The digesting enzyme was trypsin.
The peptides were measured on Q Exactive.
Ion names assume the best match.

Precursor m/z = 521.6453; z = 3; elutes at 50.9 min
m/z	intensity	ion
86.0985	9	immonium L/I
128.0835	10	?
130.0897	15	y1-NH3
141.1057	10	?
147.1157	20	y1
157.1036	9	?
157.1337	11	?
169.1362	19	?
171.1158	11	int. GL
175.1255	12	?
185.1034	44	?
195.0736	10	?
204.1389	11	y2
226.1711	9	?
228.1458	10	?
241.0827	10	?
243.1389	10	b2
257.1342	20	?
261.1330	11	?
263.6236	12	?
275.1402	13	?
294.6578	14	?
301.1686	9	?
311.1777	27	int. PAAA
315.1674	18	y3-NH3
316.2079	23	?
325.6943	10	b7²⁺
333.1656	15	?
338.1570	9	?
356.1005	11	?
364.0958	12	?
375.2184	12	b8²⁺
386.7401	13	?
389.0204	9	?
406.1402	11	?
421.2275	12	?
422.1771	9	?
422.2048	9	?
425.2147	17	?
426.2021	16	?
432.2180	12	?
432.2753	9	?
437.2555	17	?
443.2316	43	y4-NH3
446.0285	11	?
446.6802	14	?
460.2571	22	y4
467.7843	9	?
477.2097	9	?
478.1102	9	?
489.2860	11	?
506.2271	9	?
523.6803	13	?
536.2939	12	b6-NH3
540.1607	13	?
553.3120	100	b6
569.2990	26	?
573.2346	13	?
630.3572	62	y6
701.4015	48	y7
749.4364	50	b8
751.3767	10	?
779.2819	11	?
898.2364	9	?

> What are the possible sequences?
{"KNPAAAPVLAGLQQGK": 0.99}

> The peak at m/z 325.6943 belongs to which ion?
Identity of m/z 325.6943: b7²⁺ - the first 7 residues (KNPAAAP), charge 2+.